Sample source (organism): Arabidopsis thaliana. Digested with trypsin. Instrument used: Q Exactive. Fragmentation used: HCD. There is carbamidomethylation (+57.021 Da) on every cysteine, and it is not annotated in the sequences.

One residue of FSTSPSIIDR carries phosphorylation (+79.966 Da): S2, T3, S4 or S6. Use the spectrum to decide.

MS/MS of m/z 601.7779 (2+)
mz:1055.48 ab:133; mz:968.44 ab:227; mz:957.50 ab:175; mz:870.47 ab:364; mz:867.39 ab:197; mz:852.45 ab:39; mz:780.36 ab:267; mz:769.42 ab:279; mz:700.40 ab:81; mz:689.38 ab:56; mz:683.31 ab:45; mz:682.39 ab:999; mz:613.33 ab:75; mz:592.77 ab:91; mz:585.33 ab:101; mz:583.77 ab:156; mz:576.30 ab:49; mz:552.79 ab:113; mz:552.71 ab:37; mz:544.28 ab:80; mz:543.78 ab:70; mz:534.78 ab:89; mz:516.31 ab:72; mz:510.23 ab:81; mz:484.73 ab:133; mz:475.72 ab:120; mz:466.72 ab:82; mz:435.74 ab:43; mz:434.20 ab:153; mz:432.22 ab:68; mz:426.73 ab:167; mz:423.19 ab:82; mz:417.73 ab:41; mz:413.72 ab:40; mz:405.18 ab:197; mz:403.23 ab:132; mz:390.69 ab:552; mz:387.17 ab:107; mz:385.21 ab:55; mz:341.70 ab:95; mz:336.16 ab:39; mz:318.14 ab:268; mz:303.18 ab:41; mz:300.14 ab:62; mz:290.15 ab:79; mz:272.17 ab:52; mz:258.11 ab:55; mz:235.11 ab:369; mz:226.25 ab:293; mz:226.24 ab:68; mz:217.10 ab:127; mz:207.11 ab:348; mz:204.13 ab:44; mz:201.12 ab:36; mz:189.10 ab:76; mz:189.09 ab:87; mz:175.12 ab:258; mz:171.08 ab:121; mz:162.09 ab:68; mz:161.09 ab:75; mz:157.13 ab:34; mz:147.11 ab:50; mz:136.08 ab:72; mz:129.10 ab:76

S6, not S4, is consistent with y6++ at 390.69, b4+ at 423.19 and y6+ at 780.36. The fragment evidence, y6++ at 390.69, y6+ at 780.36 and y7+ at 867.39, agrees with S6 but not with T3. Placement on S6 fits b2+ at 235.11, y6++ at 390.69 and y6+ at 780.36; placement on S2 does not. Result: site S6, FSTSPS(+79.97)IIDR.

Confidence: high
Annotated peaks: 682.39: y6-H3PO4+ | 390.69: y6++ | 235.11: b2+ | 870.47: y8-H3PO4+ | 207.11: a2+ | 769.42: y7-H3PO4+ | 318.14: b3-H2O+ | 780.36: y6+ | 175.12: y1+ | 968.44: y8+ | 867.39: y7+ | 405.18: b4-H2O+ | 957.50: y9-H3PO4+ | 434.20: y7++ | 1055.48: y9+ | 484.73: y8++ | 403.23: y3+ | 217.10: b2-H2O+ | 171.08: ST-H2O internal | 475.72: y8-H2O++ | 552.79: p-H3PO4++ | 585.33: y5-H3PO4+ | 341.70: y6-H3PO4++ | 592.77: p-H2O++ | 189.09: ST internal | 423.19: b4+ | 290.15: y2+ | 161.09: ST-CO internal | 516.31: y4+ | 683.31: y5+ | 435.74: y8-H3PO4++ | 336.16: b3+